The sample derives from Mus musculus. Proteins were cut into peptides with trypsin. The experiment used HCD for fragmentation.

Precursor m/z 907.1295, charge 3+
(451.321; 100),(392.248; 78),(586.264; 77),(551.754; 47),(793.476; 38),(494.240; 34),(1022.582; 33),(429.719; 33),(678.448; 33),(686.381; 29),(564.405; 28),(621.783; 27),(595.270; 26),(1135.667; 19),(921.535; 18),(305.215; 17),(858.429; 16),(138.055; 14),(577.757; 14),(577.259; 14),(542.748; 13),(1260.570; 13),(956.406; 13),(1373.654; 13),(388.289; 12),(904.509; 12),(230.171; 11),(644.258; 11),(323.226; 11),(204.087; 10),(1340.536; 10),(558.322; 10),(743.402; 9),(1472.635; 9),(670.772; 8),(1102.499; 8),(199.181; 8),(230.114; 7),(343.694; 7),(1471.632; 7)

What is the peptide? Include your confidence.
1. (+304.21)-SPS(+79.97)QGDEDSALILTQDNLK(+304.21) (85%)
2. (+304.21)-S(+79.97)PSQGDEDSALILTQDNLK(+304.21) (15%)

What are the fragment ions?
451.321 is y1+; 392.248 is b1+; 793.476 is y4+; 1022.582 is y6+; 678.448 is y3+; 686.381 is b4-H3PO4+; 564.405 is y2+; 1135.667 is y7+; 921.535 is y5+; 305.215 is cleaved tag; 858.429 is b6-H3PO4+; 1260.570 is b10-H3PO4+; 956.406 is b6+; 1373.654 is b11-H3PO4+; 904.509 is y5-NH3+; 1340.536 is b10-H2O+; 558.322 is b3-H3PO4+; 743.402 is b5-H3PO4+; 1472.635 is b11+ isotope; 1102.499 is b8-H3PO4+; 230.114 is int TQ; 1471.632 is b11+

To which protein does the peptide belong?
Phosphatidylinositol-3-phosphate phosphatase MTMR7 (Mtmr7, Q9Z2C9), residues 593 to 611.

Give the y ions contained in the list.
y1, y2, y3, y4, y5, y6 and y7.

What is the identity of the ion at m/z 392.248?
m/z 392.248 is assigned as b1+, that is, the first residue (S), charge 1+.

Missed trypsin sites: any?
Zero missed sites.